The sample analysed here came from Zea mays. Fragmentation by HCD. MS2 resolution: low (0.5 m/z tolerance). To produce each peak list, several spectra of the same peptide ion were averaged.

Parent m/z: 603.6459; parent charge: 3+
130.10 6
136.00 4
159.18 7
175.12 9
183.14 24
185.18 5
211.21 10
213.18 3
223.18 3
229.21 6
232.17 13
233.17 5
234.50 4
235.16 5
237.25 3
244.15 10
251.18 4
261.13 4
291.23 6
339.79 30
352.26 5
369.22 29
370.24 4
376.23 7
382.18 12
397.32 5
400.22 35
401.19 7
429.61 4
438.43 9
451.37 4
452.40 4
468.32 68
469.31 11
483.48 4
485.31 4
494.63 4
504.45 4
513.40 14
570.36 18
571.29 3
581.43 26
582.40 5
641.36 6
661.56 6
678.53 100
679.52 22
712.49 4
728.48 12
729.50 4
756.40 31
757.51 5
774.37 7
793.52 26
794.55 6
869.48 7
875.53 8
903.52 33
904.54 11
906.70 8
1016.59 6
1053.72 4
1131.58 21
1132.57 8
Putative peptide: DFHLGWFLDPIVHGR (prob. 99%)
PTMs: none
Theoretical neutral mass: 1807.9158 Da
Residues whose order the peaks leave open: D1-H3
Fragment matches: y1 +R = 175.12, y2 +G = 232.17, y3 +H = 369.22, y3++ = 185.18, y4 +V = 468.32, y5 +I = 581.43, y5++ = 291.23, y6 +P = 678.53, y6++ = 339.79, y7 +D = 793.52, y7++ = 397.32, y8 +L = 906.70, y9 +F = 1053.72, b3 +DFH = 400.22, b4 +L = 513.40, b5 +G = 570.36, b6 +W = 756.40, b7 +F = 903.52, b8 +L = 1016.59, b9 +D = 1131.58, y4-NH3 = 451.37, b3-H2O = 382.18, a2 = 235.16, a4 = 485.31, a6 = 728.48, imm(W) = 159.18, y3 isotope = 370.24, b3 isotope = 401.19, y4 isotope = 469.31, b5 isotope = 571.29, y5 isotope = 582.40, y6 isotope = 679.52, b6 isotope = 757.51, y7 isotope = 794.55, b7 isotope = 904.54, b9 isotope = 1132.57